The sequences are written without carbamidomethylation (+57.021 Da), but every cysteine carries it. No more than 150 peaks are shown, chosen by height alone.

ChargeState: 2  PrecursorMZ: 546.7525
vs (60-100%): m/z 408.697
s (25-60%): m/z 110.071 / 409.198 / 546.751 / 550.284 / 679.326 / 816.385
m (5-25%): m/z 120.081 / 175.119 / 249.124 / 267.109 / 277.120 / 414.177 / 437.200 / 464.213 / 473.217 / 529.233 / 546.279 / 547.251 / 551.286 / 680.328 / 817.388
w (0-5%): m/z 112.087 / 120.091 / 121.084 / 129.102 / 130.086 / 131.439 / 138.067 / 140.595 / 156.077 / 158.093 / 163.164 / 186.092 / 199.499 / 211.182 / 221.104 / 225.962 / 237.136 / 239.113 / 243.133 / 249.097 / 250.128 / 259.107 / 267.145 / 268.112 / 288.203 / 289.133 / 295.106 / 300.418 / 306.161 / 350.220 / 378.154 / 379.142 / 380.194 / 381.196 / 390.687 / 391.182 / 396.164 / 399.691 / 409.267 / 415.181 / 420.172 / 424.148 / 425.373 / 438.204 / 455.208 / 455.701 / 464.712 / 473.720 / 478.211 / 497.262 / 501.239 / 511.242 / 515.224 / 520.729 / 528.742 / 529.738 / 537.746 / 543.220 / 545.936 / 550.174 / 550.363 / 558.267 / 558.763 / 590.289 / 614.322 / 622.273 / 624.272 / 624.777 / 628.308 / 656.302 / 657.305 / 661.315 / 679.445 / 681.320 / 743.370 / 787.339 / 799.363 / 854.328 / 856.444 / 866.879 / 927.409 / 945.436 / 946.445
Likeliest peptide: FEHELMMR, 99%
Molecular formula: C47H73N13O13S2
Monoisotopic mass: 1091.4892 Da
Mass error: +1.1 ppm
Intensity explained: 87%
Backbone bonds with an ion: 7 of 7
Observed mass: 1091.490 Da
Labelled peaks: 110.07 = Imm-H; 112.09 = Imm-R-17; 120.08 = Imm-F; 121.08 = Imm-F 13C; 158.09 = y1-17; 175.12 = y1; 239.11 = internal EH-28; 243.13 = internal EL; 249.10 = internal EH-18; 249.12 = a2; 250.13 = a2 13C; 259.11 = b2-18; 267.11 = internal EH; 268.11 = internal EH 13C; 277.12 = b2; 289.13 = y2-17; 306.16 = y2; 380.19 = internal HEL; 396.16 = b3-18; 399.69 = y6-18^2; 408.70 = y6^2; 409.20 = y6^2 13C; 414.18 = b3; 415.18 = b3 13C; 420.17 = y3-17; 437.20 = y3; 438.20 = y3 13C; 464.21 = y7-18^2; 464.71 = y7-18^2 13C; 473.22 = y7^2; 473.72 = y7^2 13C; 515.22 = a4; 537.75 = precursor-18^2; 543.22 = b4; 546.75 = precursor^2; 547.25 = precursor^2 13C; 550.28 = y4; 551.29 = y4 13C; 628.31 = a5; 656.30 = b5; 657.31 = b5 13C; 661.32 = y5-18; 679.33 = y5; 680.33 = y5 13C; 787.34 = b6; 799.36 = y6-17; 816.39 = y6; 817.39 = y6 13C; 927.41 = y7-18; 945.44 = y7; 946.45 = y7 13C

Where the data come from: The sample is from Scophthalmus maximus. Sample conditions: material: liver lipid droplets; time: 48 hours post-injection; treatment: PBS injection (control). The protease here was trypsin. Setup: Q Exactive HF, HCD.